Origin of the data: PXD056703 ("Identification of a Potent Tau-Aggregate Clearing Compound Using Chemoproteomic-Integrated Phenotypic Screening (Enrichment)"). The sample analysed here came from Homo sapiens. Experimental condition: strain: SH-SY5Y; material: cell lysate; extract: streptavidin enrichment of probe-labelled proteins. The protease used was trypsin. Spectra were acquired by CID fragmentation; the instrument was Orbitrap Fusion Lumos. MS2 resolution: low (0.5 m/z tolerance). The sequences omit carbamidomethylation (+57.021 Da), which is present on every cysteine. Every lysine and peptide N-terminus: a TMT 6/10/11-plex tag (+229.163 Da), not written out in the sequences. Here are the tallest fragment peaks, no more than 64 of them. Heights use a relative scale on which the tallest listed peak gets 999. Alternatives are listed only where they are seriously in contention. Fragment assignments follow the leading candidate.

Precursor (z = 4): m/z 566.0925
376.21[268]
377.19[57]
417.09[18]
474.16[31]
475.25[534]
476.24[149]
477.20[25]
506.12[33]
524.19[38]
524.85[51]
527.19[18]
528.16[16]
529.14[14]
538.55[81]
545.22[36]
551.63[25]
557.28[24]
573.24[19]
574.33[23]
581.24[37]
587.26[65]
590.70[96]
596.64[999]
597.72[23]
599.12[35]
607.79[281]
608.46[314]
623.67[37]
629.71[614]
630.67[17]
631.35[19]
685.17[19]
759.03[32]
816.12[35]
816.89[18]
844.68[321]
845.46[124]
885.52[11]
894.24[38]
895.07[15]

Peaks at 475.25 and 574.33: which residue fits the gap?
Gap 99.08: valine (V), residue mass 99.07.

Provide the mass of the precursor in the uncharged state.
Using (m/z − 1.00728) × 4, the mass is 2260.341 Da.

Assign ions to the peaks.
y1 +K (376.21); y2 +V (475.25); y3 +V (574.33); y8++ (524.19); b1 +K (587.26); b7++ (607.79); b11++ (816.12); b12++ +G (844.68); y3-NH3 (557.28); y1 isotope (377.19); y2 isotope (476.24)

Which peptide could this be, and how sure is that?
* KAEVNTIPGFDGVVK, almost certain